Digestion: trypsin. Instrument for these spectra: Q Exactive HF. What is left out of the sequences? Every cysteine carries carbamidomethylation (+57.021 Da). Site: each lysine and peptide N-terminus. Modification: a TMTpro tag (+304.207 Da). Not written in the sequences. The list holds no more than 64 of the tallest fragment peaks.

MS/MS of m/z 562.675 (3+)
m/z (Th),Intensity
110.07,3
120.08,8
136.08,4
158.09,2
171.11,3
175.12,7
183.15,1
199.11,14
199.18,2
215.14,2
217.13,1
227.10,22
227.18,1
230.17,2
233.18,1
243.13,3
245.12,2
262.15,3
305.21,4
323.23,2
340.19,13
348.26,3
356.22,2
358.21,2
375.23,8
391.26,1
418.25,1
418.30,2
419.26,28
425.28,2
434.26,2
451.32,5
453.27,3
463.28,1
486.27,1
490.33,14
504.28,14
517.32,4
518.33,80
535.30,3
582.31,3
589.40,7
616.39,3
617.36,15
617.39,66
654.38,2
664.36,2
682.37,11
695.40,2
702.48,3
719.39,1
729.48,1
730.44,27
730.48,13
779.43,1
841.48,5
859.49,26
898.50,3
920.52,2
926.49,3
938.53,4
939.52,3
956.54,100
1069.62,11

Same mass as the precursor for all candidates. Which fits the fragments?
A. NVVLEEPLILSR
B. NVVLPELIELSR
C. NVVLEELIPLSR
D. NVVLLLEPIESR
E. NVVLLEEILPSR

B - NVVLPELIELSR. Looking at matched b and y ions, we get 9 for A, 13 for B, 9 for C, 9 for D and 8 for E.

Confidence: 99%
Assigned peaks: 158.09 y1-NH3; 175.12 y1; 199.11 int PE-CO; 199.18 int LI-CO; 215.14 int EL-CO; 227.10 int PE; 227.18 int LI; 243.13 int EL; 245.12 y2-NH3; 262.15 y2; 305.21 tag ion; 340.19 int LPE; 356.22 int ELI; 358.21 y3-NH3; 375.23 y3; 391.26 a1; 419.26 b1; 453.27 int LPEL; 486.27 y4-H2O; 490.33 a2; 504.28 y4; 518.33 b2; 582.31 int PELIE; 589.40 a3; 617.36 y5; 617.39 b3; 695.40 int PELIEL; 702.48 a4; 730.44 y6; 730.48 b4; 841.48 y7-H2O; 859.49 y7; 938.53 y8-H2O; 939.52 y8-NH3; 956.54 y8; 1069.62 y9